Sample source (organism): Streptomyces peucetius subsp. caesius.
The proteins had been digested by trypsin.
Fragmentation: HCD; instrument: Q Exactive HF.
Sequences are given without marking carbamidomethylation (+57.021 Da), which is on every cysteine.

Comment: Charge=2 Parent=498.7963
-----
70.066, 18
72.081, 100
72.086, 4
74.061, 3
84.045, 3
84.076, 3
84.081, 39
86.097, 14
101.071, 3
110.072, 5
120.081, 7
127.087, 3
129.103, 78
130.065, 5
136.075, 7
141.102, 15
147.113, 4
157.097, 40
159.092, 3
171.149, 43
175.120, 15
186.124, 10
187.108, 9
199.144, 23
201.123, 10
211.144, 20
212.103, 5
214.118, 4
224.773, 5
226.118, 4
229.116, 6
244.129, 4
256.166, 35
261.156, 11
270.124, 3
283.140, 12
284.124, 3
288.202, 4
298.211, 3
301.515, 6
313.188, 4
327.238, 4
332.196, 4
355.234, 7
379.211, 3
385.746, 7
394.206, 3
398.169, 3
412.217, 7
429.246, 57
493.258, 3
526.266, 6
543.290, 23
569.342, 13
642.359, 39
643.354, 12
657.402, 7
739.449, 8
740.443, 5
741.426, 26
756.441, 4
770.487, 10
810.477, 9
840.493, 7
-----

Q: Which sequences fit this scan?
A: GVVVVNPANK
Est. probability: 99%

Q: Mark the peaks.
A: 147.11 is y1, 261.16 is y2, 332.20 is y3, 429.25 is y4, 543.29 is y5, 642.36 is y6, 741.43 is y7, 840.49 is y8, 157.10 is b2, 256.17 is b3, 355.23 is b4, 244.13 is y2-NH3, 412.22 is y4-NH3, 526.27 is y5-NH3, 129.10 is a2, 327.24 is a4, 171.15 is internal VV-CO, 186.12 is internal VN-CO, 199.14 is internal VV, 212.10 is internal NP, 214.12 is internal VN, 283.14 is internal NPA, 298.21 is internal VVV, 313.19 is internal VVN, 70.07 is imm P, 72.08 is imm V, 84.08 is imm K-NH3